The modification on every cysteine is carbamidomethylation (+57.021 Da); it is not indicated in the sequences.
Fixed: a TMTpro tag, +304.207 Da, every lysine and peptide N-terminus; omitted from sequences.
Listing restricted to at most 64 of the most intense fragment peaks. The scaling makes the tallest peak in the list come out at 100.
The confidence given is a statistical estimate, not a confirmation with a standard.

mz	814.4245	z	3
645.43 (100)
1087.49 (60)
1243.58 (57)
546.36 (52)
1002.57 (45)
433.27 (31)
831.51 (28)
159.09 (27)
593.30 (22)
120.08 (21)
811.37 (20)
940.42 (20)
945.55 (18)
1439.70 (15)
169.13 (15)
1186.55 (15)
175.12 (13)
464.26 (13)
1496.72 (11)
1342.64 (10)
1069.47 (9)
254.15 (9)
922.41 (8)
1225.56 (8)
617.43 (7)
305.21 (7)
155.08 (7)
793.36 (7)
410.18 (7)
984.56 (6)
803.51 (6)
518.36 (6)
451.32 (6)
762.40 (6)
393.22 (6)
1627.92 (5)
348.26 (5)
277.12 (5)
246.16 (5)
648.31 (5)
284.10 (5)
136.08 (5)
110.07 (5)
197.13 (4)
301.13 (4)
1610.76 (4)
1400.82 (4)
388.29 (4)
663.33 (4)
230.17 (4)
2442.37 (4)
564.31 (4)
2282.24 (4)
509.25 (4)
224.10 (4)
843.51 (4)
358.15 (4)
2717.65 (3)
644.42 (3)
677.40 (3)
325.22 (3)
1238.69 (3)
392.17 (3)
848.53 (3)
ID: QIVWNGPVGVFEW(diox)EAFAR
Confidence: 90%
PTMs: dioxidation on W13 | Theoretical neutral mass: 2440.2500 Da | Error: +0.7 ppm | Protein: Phosphoglycerate kinase 1 (Pgk1, P16617) | Location: 333-350 | Species: Rattus norvegicus
Labelled peaks:
m/z 120.08: F immonium
m/z 155.08: GP internal
m/z 159.09: W immonium
m/z 169.13: PV-CO internal
m/z 175.12: y1
m/z 197.13: PV internal
m/z 246.16: y2
m/z 254.15: GPV internal
m/z 277.12: FE internal
m/z 301.13: WN internal
m/z 305.21: whole tag
m/z 358.15: WNG internal
m/z 393.22: y3
m/z 433.27: b1
m/z 464.26: y4
m/z 518.36: a2
m/z 546.36: b2
m/z 593.30: y5
m/z 617.43: a3
m/z 645.43: b3
m/z 793.36: y6-H2O
m/z 803.51: a4
m/z 811.37: y6
m/z 831.51: b4
m/z 922.41: y7-H2O
m/z 940.42: y7
m/z 945.55: b5
m/z 984.56: b6-H2O
m/z 1002.57: b6
m/z 1069.47: y8-H2O
m/z 1087.49: y8
m/z 1186.55: y9
m/z 1225.56: y10-H2O
m/z 1238.69: b9-NH3
m/z 1243.58: y10
m/z 1342.64: y11
m/z 1439.70: y12
m/z 1496.72: y13
m/z 1610.76: y14

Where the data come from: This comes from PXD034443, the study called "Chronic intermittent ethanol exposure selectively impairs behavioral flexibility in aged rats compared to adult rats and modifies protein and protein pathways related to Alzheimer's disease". Sample organism: Rattus norvegicus. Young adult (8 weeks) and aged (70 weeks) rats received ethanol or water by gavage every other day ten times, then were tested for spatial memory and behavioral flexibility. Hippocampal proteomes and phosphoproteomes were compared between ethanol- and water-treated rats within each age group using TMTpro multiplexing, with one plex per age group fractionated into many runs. Hippocampus homogenized in 8 M urea/HEPES by sonication, reduced with TCEP, alkylated with iodoacetamide, trypsin digested; TMTpro labelled, fractionated, phosphopeptides enriched for phospho runs; analysed on Q Exactive HF. The sample: material: hippocampus; time: aged (70 weeks old at start); tmt mix: ethanol gavage and water gavage rats; fraction: 9. Protein digestion was performed with trypsin. Instrument of acquisition: Q Exactive HF.